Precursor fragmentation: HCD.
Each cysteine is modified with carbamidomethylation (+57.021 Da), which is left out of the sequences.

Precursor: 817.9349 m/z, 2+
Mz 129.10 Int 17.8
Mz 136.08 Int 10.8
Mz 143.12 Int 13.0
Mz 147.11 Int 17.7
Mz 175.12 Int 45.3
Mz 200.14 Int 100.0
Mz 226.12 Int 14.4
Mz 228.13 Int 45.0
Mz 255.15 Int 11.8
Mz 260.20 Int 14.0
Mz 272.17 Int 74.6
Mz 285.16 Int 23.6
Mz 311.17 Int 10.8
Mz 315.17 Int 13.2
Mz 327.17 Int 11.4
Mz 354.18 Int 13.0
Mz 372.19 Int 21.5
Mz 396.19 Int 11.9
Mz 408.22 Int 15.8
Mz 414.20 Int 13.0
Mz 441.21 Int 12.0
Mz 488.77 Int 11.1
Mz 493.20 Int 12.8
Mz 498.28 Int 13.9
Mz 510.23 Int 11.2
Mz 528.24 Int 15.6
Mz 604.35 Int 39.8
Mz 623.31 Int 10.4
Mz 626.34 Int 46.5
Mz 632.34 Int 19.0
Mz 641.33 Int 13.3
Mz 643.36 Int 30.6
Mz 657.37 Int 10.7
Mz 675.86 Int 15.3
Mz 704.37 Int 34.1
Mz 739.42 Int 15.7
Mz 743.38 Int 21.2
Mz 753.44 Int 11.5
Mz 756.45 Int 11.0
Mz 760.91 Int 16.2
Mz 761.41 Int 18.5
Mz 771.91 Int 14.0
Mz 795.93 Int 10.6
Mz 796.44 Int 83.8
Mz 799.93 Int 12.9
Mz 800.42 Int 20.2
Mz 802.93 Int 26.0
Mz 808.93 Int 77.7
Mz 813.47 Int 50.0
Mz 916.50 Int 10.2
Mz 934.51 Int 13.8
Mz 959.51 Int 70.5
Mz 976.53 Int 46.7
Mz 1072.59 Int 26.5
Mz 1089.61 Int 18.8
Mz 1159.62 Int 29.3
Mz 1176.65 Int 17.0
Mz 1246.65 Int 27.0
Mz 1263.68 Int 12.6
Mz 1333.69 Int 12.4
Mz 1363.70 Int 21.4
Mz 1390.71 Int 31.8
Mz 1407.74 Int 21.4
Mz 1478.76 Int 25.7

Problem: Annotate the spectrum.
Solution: 175.12: y1 +R, 272.17: y2 +P, 643.36: y6, 756.45: y7 +L, 813.47: y8 +G, 976.53: y9 +Y, 488.77: y9++, 1089.61: y10 +L, 1176.65: y11 +S, 1263.68: y12 +S, 632.34: y12++, 675.86: y13++ +S, 1407.74: y14 +G, 704.37: y14++, 760.91: y15++ +L, 228.13: b3 +GGL, 285.16: b4 +G, 372.19: b5 +S, 1363.70: b15, 255.15: y2-NH3, 498.28: y4-NH3, 626.34: y6-NH3, 739.42: y7-NH3, 796.44: y8-NH3, 959.51: y9-NH3, 1072.59: y10-NH3, 1159.62: y11-NH3, 1246.65: y12-NH3, 1333.69: y13-NH3, 1390.71: y14-NH3, 354.18: b5-H2O, 441.21: b6-H2O, 528.24: b7-H2O, 641.33: b8-H2O, 200.14: a3, 808.93: precursor-H2O++, 315.17: internal-GLGS, 136.08: Y immonium, 761.41: y15++ isotope

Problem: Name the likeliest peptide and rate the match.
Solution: {"GGLGSSSLYGLGASRPR": "99%"}